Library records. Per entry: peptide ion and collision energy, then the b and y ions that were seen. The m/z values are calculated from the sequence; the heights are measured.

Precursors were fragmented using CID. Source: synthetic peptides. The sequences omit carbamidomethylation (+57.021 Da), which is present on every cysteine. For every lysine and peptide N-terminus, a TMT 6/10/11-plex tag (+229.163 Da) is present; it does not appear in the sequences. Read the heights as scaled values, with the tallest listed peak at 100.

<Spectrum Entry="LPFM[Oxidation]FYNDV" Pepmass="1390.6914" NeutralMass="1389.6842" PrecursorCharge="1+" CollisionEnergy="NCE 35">
<mass>510.219 587.375 657.288 734.411 804.323 881.479 1044.543 1048.444 1158.586 1273.612</mass>
<height>1 14 2 8 4 14 18 84 17 100</height>
<label>"y4" "b3" "y5" "b4" "y6" "b5" "b6" "y8" "b7" "b8"</label>
</Spectrum>

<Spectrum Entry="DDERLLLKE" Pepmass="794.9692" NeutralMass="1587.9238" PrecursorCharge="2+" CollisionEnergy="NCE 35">
<mass>345.197 460.224 500.839 505.318 565.361 589.267 618.402 622.874 721.443 731.486 745.368 844.570 858.452 971.536 1000.672 1084.620 1129.714 1244.741</mass>
<height>12 25 21 9 100 7 8 61 99 10 4 13 2 5 9 5 24 12</height>
<label>"b1" "b2" "y6^2" "y2" "y7^2" "b3" "y3" "y8^2" "b8^2" "y4" "b4" "y5" "b5" "b6" "y6" "b7" "y7" "y8"</label>
</Spectrum>

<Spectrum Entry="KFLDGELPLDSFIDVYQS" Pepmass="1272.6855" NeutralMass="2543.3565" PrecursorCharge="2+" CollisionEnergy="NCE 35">
<mass>587.428 734.497 736.450 793.963 837.479 847.581 911.014 958.452 962.608 967.556 1019.629 1025.069 1073.479 1074.603 1148.672 1156.135 1186.563 1220.164 1261.756 1283.615 1396.699 1471.892 1582.764 1586.919 1673.951 1821.020 1934.104</mass>
<height>4 3 4 21 9 4 13 3 55 9 2 100 1 46 25 20 3 8 4 2 2 4 4 17 2 2 3</height>
<label>"b1" "b2" "b9^2" "b10^2" "b11^2" "b3" "b12^2" "y8" "b4" "b13^2" "b5" "b14^2" "y9" "b15^2" "b6" "b16^2" "y10" "b17^2" "b7" "y11" "y12" "b9" "y14" "b10" "b11" "b12" "b13"</label>
</Spectrum>

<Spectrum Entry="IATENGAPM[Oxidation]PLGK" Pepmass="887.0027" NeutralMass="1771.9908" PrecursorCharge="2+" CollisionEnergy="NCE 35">
<mass>343.254 376.276 414.291 433.297 444.265 515.339 546.381 643.434 644.382 715.879 758.425 790.469 815.446 958.559 983.536 1015.581 1129.624 1130.571 1258.666 1340.708 1359.714 1397.730 1430.751</mass>
<height>28 35 26 41 2 20 2 93 83 2 48 7 100 13 4 20 33 41 11 20 13 9 20</height>
<label>"b1" "y1" "b2" "y2" "y6^2" "b3" "y3" "y4" "b4" "y12^2" "b5" "y5" "b6" "y7" "b8" "y8" "y9" "b9" "y10" "b11" "y11" "b12" "y12"</label>
</Spectrum>

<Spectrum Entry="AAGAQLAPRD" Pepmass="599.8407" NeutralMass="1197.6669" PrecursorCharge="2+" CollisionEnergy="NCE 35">
<mass>290.146 301.207 372.244 385.711 387.199 414.222 429.266 449.741 458.236 500.303 533.322 571.320 628.362 699.378 741.446 770.416 812.483 827.437 898.474 909.536</mass>
<height>2 19 14 1 15 1 11 1 12 17 62 20 42 8 55 6 100 29 42 2</height>
<label>"y2" "b1" "b2" "y7^2" "y3" "y8^2" "b3" "y9^2" "y4" "b4" "b9^2" "y5" "b5" "y6" "b6" "y7" "b7" "y8" "y9" "b8"</label>
</Spectrum>